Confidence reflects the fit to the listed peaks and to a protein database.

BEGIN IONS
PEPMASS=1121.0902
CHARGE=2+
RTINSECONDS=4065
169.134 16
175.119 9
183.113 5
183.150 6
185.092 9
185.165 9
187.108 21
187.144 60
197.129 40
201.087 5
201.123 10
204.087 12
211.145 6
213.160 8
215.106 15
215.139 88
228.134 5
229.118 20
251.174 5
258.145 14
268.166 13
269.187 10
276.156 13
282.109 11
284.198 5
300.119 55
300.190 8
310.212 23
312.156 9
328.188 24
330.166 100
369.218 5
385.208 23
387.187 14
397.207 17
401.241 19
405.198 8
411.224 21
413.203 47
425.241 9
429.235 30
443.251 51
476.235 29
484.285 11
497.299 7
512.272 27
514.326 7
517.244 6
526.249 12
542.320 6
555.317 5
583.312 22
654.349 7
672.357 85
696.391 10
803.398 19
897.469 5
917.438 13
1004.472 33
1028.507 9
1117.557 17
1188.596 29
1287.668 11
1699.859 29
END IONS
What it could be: {"ITLDVPSDLVALSNMPVAEEK": 0.99}
Chemical formula: C98H165N23O34S; Calculated mass: 2240.1610 Da; Precursor error: +2.2 ppm; Share of listed intensity explained: 82%; Bonds covered: 13 of 20; Neutral mass: 2240.166 Da
Peaks accounted for:
183.113	int. LS-H2O
185.092	int. PS
185.165	int. LV-CO
187.144	a2
197.129	b2-H2O
201.087	int. AE
201.123	int. LS
213.160	int. LV
215.139	b2
229.118	int. LD
258.145	y2-H2O
268.166	int. PVA
276.156	y2
282.109	int. PSD-H2O
284.198	int. LVA
300.119	int. PSD
310.212	b3-H2O
312.156	int. DVP
328.188	int. LDV
330.166	int. TLD
387.187	y3-H2O
397.207	int. PVAE
405.198	y3
413.203	int. PSDL
425.241	b4-H2O
429.235	int. TLDV
443.251	b4
476.235	y4
512.272	int. PSDLV
514.326	a5
526.249	int. PVAEE
542.320	b5
583.312	int. PSDLVA
654.349	y6-H2O
672.357	y6
803.398	y7
917.438	y8
1004.472	y9
1117.557	y10
1188.596	y11
1287.668	y12
1699.859	y16

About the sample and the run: For digestion, trypsin was used. The fragmentation method was HCD.